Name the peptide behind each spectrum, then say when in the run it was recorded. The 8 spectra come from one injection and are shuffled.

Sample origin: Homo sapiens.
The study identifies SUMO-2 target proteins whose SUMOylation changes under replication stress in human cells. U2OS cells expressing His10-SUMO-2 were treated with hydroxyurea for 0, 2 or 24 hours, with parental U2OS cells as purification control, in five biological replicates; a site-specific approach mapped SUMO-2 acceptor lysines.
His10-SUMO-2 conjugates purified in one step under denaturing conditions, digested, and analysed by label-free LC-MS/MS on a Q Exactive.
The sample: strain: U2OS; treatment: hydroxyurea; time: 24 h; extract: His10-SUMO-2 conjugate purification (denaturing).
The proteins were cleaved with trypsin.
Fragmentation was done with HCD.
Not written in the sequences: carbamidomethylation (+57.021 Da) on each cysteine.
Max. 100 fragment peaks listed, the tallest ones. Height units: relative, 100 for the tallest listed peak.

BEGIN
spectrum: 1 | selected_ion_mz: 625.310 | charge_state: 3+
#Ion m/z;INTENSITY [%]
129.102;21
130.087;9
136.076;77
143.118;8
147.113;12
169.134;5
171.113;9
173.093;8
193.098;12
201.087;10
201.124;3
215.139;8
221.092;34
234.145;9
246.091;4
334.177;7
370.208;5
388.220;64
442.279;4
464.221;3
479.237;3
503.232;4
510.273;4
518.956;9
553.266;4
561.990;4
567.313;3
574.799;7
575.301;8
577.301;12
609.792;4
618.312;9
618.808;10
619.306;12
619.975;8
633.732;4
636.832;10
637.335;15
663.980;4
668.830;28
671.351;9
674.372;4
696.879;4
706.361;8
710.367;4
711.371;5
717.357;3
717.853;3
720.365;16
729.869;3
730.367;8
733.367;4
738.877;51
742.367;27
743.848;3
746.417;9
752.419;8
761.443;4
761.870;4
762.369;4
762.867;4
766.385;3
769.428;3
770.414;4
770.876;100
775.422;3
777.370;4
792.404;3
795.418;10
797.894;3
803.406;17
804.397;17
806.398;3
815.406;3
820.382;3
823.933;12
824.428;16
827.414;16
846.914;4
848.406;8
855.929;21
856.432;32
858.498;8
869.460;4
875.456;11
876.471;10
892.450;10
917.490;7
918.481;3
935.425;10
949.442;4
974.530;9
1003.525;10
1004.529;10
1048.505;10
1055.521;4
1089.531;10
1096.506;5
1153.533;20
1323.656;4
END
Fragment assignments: 770.876: y14^2; 136.076: imm. Y; 388.220: y4; 738.877: y14-CH4SO^2; 221.092: b2; 856.432: y16^2+i; 668.830: y12^2; 742.367: y13^2; 129.102: y1-H2O; 855.929: y16^2; 824.428: y16-CH4SO^2+i; 827.414: y15^2; 637.335: y12-CH4SO^2+i; 147.113: y1; 823.933: y16-CH4SO^2; 193.098: a2; 619.306: parent-H2O^3; 875.456: y8; 618.808: y11^2+i; 795.418: y15-CH4SO^2; 636.832: y12-CH4SO^2; 130.087: y1-NH3; 746.417: y7; 234.145: y2; 618.312: y11^2; 171.113: internal GI; 974.530: y9; 143.118: internal GI-CO; 334.177: b3; 370.208: y4-H2O; 762.867: y14-NH3^2+i; 710.367: y13-CH4SO^2; 762.369: y14-NH3^2; 609.792: y11-NH3^2; 846.914: y16-H2O^2; 733.367: y13-H2O^2; 761.870: y14-H2O^2; 743.848: b13^2
Top candidate: YGIGFTNM(+15.99)VERTTPGSK [confident]
tR = 45.9 min

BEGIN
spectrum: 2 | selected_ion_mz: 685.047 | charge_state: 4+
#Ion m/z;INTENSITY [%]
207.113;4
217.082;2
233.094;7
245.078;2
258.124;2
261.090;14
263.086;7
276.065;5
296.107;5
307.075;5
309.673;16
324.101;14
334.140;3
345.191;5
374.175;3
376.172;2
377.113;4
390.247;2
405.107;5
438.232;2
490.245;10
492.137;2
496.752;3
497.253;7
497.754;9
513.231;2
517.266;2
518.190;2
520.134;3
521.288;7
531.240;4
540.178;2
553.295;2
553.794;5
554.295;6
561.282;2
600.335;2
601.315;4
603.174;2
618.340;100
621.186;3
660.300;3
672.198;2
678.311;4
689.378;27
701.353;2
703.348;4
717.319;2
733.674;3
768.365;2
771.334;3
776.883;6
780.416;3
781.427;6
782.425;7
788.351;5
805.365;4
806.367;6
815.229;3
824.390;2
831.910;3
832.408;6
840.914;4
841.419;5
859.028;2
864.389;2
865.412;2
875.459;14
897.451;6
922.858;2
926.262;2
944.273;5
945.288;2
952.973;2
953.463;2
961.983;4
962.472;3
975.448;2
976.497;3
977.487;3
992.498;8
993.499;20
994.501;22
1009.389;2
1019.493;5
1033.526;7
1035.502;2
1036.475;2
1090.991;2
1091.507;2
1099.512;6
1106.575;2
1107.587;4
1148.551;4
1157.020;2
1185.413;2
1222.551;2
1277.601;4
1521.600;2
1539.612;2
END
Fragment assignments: 618.340: y5; 689.378: y6; 309.673: y5^2; 324.101: b2; 875.459: y7; 521.288: y4; 1033.526: y9; 776.883: y13^2; 832.408: y14-NH3^2; 1099.512: y18^2; 897.451: y15^2; 944.273: b7; 405.107: internal CDE; 276.065: internal DC; 296.107: a2; 1019.493: y17^2; 841.419: y14^2+i; 345.191: y6^2; 601.315: y5-NH3; 1148.551: y10; 805.365: y20^3; 1277.601: y11; 840.914: y14^2; 377.113: internal CTD; 961.983: y16^2; 703.348: y12^2; 815.229: b6; 831.910: y14-H2O^2; 520.134: internal DCDE; 976.497: y8; 217.082: internal TD; 1157.020: y19^2; 390.247: y3; 600.335: y5-H2O; 492.137: internal TDCD; 517.266: y9^2; 926.262: b7-H2O; 1185.413: b9; 540.178: b4; 438.232: y7^2; 245.078: internal DE; 953.463: y16-NH3^2; 768.365: y13-NH3^2; 1090.991: y18-NH3^2; 922.858: b15-H2O^2; 518.190: internal CDEI; 952.973: y16-H2O^2; 258.124: internal WA
Top candidate: YCTDCDEIQFKEDGTWAPMRSK [confident]
tR = 54.9 min

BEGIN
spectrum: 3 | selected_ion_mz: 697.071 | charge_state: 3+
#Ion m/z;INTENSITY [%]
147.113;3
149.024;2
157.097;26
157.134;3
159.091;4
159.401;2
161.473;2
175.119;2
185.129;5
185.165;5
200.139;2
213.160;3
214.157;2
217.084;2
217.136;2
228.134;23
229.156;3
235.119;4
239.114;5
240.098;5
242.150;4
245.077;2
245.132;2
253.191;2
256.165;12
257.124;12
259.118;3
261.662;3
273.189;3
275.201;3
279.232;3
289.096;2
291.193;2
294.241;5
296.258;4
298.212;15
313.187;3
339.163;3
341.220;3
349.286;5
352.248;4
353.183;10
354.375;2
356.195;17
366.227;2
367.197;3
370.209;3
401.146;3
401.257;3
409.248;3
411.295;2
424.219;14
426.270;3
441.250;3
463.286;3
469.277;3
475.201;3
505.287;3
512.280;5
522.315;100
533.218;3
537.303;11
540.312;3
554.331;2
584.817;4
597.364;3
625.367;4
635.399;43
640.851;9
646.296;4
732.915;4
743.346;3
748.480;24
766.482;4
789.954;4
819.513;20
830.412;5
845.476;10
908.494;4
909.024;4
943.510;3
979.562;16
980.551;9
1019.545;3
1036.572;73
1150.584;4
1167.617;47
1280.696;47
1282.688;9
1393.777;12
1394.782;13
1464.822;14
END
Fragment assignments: 522.315: y4; 1036.572: y9; 1167.617: y10; 1280.696: y11; 635.399: y5; 157.097: b1; 748.480: y6; 228.134: internal VQ; 819.513: y7; 356.195: internal VQQ; 979.562: y8; 298.212: internal IAI; 1464.822: y13; 1394.782: y12+i; 257.124: internal QQ; 256.165: b2; 1393.777: y12; 640.851: y11^2; 185.129: internal IA; 512.280: b4; 242.150: internal QI; 625.367: b5; 235.119: internal PH; 1150.584: y10-NH3; 732.915: y13^2; 1019.545: y9-NH3; 313.187: internal QIA; 367.197: b3-NH3; 157.134: internal IA-CO; 505.287: y4-NH3; 469.277: internal VQQI; 426.270: internal QIAI; 370.209: internal QQI; 261.662: y4^2; 214.157: internal QI-CO; 175.119: y1; 411.295: internal IAIL; 200.139: internal VQ-CO; 366.227: y6-NH3^2; 245.132: internal LM; 289.096: internal GCA; 217.136: internal LM-CO
Top candidate: (+43.01)-IVQQIAILMGCAILPHLR [fairly confident]
tR = 103.4 min

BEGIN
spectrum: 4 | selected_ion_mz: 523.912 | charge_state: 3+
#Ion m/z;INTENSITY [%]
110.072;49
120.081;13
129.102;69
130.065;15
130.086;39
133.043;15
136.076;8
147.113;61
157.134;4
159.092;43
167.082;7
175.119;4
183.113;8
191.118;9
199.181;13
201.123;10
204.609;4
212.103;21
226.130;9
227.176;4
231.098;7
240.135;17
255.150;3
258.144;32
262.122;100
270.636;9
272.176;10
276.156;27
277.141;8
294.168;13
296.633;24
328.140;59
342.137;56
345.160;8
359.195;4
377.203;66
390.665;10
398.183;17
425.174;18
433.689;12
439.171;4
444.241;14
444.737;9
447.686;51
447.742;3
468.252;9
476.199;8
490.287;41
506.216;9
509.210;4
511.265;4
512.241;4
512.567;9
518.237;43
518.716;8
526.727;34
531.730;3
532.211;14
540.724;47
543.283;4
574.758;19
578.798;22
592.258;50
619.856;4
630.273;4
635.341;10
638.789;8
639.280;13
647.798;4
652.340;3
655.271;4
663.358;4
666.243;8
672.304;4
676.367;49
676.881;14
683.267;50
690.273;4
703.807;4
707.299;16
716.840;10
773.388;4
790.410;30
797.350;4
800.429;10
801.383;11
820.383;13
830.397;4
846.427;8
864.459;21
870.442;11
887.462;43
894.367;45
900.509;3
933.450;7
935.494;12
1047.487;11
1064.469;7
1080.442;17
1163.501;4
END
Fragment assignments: 262.122: b4^2; 129.102: y1-H2O; 377.203: y3; 147.113: y1; 342.137: b5^2; 447.686: b7^2; 683.267: b5; 110.072: imm. H; 676.367: y5; 540.724: b8^2; 894.367: b7; 518.237: parent-NH3^3; 887.462: y7; 159.092: imm. W; 490.287: y4; 130.086: y1-NH3; 258.144: y2-H2O; 790.410: y6; 276.156: y2; 212.103: internal PN; 1080.442: b8; 398.183: internal PNW; 133.043: imm. C(cam); 532.211: b8-NH3^2; 294.168: b2; 639.280: b10-NH3^2; 870.442: y7-NH3; 1047.487: y8; 716.840: y11^2; 390.665: b6^2; 506.216: b4-NH3; 277.141: b2-NH3; 638.789: y10^2; 666.243: b5-NH3; 231.098: internal TE; 439.171: b7-NH3^2; 647.798: b10^2; 655.271: a5; 773.388: y6-NH3; 204.609: b3^2; 630.273: y10-NH3^2; 511.265: internal PNWI; 703.807: b11-NH3^2; 359.195: y3-H2O
Top candidate: HRNDCPNWITEK [confident]
tR = 29.4 min

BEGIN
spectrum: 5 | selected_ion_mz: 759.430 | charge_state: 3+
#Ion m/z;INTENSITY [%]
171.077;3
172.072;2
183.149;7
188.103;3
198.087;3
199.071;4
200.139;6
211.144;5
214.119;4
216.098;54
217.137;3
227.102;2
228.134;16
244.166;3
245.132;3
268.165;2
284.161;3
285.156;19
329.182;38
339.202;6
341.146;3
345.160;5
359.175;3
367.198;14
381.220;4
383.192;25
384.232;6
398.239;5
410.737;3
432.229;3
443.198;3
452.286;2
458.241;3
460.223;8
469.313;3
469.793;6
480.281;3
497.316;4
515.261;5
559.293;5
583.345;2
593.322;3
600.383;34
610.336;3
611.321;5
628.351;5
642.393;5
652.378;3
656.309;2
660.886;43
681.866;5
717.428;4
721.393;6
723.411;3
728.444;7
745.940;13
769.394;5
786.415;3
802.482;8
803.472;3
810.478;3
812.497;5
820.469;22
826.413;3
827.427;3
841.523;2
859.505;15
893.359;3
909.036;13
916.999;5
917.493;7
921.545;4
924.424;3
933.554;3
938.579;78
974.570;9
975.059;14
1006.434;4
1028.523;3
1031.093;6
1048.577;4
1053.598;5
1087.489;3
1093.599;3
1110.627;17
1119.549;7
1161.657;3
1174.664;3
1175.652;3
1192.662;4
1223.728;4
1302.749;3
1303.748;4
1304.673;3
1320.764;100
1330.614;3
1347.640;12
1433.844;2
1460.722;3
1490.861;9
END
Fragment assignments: 1320.764: y12; 938.579: y8; 216.098: b2; 660.886: y12^2; 329.182: b3; 600.383: y5; 383.192: internal PLGD; 285.156: internal NLG; 1110.627: y10; 228.134: internal NL; 859.505: y16^2; 745.940: y14^2; 909.036: y17^2; 974.570: y18^2; 1490.861: y14; 460.223: b4; 802.482: y15^2; 183.149: internal IP-CO; 728.444: y6; 1031.093: y19^2; 469.793: y8^2; 339.202: internal PLQ; 200.139: internal NL-CO; 398.239: internal NLGI; 345.160: internal MVN; 559.293: b5; 1053.598: y9; 769.394: b7-NH3; 211.144: internal IP; 1223.728: y11; 717.428: y13^2; 1303.748: y12-NH3; 921.545: y8-NH3; 199.071: b2-NH3; 214.119: internal VN; 786.415: b7; 443.198: b4-NH3; 826.413: b8-NH3; 1093.599: y10-NH3; 245.132: internal LM; 359.175: internal NLM; 432.229: a4; 458.241: internal NLMV; 1302.749: y12-H2O; 652.378: y12-NH3^2; 188.103: a2; 217.137: internal LM-CO; 198.087: b2-H2O; 841.523: y7; 1433.844: y13; 656.309: b6-NH3; 268.165: internal GIP
Top candidate: TNLMVNLGIPLGDPLQPTRVK [confident]
tR = 80.0 min

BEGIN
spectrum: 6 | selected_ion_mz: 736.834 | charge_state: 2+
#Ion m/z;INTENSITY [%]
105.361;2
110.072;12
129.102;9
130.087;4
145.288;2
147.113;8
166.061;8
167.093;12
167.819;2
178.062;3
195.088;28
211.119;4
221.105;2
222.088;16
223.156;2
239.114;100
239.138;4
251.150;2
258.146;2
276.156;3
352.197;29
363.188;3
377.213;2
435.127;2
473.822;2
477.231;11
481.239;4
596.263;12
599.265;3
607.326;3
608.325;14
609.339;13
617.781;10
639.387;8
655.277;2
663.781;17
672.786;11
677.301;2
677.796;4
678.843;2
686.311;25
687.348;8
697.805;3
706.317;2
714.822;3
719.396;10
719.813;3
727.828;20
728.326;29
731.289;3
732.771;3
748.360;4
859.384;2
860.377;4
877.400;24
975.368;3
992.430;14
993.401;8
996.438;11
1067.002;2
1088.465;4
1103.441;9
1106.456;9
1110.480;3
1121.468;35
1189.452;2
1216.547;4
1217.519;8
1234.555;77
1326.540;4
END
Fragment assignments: 239.114: b2; 1234.555: y10; 1121.468: y9; 352.197: b3; 728.326: parent-NH3^2; 686.311: y11^2; 877.400: y7; 727.828: parent-H2O^2; 663.781: b11^2; 992.430: y8; 596.263: b5; 110.072: imm. H; 996.438: b8; 477.231: y4; 617.781: y10^2; 129.102: y1-H2O; 1217.519: y10-NH3; 147.113: y1; 1216.547: y10-H2O; 130.087: y1-NH3; 677.796: y11-NH3^2; 481.239: b4; 211.119: a2; 748.360: y6; 860.377: y7-NH3; 363.188: y3; 599.265: b10^2; 1110.480: b9; 276.156: y2; 221.105: b2-H2O; 859.384: y7-H2O; 677.301: y11-H2O^2; 223.156: internal HL-CO; 258.146: y2-H2O; 251.150: internal HL
Top candidate: THLEDERDNSEK [confident]
tR = 9.1 min

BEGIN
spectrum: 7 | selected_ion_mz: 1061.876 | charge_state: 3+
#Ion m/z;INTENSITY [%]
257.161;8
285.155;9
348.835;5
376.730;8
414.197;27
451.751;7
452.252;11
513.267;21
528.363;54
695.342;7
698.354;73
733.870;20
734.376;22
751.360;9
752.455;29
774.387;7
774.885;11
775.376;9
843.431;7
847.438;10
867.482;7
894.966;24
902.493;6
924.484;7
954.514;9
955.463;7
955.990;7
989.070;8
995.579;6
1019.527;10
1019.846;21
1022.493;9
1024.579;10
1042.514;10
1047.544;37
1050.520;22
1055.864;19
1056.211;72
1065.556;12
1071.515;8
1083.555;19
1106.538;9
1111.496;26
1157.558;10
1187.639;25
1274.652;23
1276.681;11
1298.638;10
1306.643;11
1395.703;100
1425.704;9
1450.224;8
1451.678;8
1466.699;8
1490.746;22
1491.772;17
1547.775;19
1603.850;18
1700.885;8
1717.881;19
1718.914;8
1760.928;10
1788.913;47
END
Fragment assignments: 1395.703: y12; 698.354: y12^2; 1056.211: parent-NH3^3; 528.363: y4; 1788.913: b16; 752.455: y6; 414.197: b4; 1187.639: b10; 894.966: b16^2; 1490.746: b13; 734.376: y13^2+i; 513.267: b5; 733.870: y13^2; 1055.864: parent-H2O^3; 1083.555: y9; 1717.881: b15; 1603.850: b14; 1065.556: y9-H2O; 847.438: y15^2; 1024.579: b9; 1760.928: a16; 1042.514: b19-NH3^2; 1298.638: y11; 954.514: y8; 285.155: b3; 1106.538: b20-H2O^2; 376.730: y6^2; 1450.224: y25^2; 257.161: a3; 1071.515: y19-H2O^2; 955.463: y17^2; 867.482: y7
Top candidate: (+43.01)-GAIEVLIREYSSELNAPSQESDSHPRKK [confident]
tR = 82.6 min

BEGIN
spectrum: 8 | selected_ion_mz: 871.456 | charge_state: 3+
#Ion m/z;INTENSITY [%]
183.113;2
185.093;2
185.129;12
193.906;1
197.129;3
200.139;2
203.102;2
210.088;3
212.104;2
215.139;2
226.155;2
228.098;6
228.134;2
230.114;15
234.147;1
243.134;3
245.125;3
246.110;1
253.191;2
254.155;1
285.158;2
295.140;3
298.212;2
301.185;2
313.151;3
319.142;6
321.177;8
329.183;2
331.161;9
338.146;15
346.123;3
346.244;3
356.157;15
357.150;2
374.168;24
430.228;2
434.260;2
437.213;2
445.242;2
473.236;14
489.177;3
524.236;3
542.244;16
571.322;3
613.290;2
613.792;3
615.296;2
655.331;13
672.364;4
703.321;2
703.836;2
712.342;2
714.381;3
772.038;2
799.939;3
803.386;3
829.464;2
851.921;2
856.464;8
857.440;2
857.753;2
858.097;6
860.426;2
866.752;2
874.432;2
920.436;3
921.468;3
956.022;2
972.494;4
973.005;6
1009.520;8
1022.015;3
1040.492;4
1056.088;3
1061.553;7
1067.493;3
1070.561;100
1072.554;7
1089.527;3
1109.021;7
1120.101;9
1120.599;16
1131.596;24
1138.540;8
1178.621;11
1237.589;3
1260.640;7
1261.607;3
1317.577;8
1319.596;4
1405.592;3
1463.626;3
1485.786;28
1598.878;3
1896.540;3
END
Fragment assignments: 1070.561: y20^2; 1485.786: y14; 374.168: b3; 1131.596: y11; 542.244: internal PVTED; 1120.599: y21^2+i; 356.157: b3-H2O; 230.114: internal TQ; 473.236: b4; 655.331: internal PVTEDL; 1120.101: y21^2; 1260.640: y12; 1061.553: y20-H2O^2; 228.098: b2-H2O; 972.494: y18^2; 1022.015: y19^2; 921.468: y9; 197.129: internal VP; 1598.878: y15; 346.244: y3; 799.939: y15^2; 346.123: internal TED; 200.139: internal AK; 329.183: internal TQV; 857.440: y16^2; 212.104: internal TQ-H2O; 228.134: internal QV; 445.242: a4; 226.155: internal PK; 246.110: b2
Top candidate: (+43.01)-TTQVPVTEDLPKEPLGSTNSEAKK [confident]
Probable second peptide in the scan: IALESEGRPEEQMESDNCSGGDDDWTHLSSK/4 at m/z 870.62, with 185.129: b2; 298.212: b3; 321.177: y3; 434.260: y4; 571.322: y5; 672.364: y6; 1317.577: y12
tR = 53.5 min